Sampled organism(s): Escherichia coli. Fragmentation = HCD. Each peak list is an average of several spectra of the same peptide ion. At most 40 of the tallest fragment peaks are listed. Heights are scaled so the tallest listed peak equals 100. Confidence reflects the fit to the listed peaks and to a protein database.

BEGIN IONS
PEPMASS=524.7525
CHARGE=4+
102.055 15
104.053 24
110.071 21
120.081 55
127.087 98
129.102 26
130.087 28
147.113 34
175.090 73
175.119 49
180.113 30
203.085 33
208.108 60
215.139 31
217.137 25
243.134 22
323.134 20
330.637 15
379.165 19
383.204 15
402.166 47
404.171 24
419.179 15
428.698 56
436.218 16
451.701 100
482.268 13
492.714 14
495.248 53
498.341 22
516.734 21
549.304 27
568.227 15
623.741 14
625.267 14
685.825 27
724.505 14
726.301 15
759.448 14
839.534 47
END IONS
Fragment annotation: y1 +K (147.113); b2 +AM (203.085); b14^2 (726.301); y1-H2O (129.102); y1-NH3 (130.087); a2 (175.090); Imm-E (102.055); Imm-M (104.053); Imm-H (110.071); Imm-F (120.081)
Peptide: AMIEAGAAAVHFEDQLASVK with a potassium ion in place of a proton (+37.956 Da) (unlocalised), probability 60%; anything else, probability 40%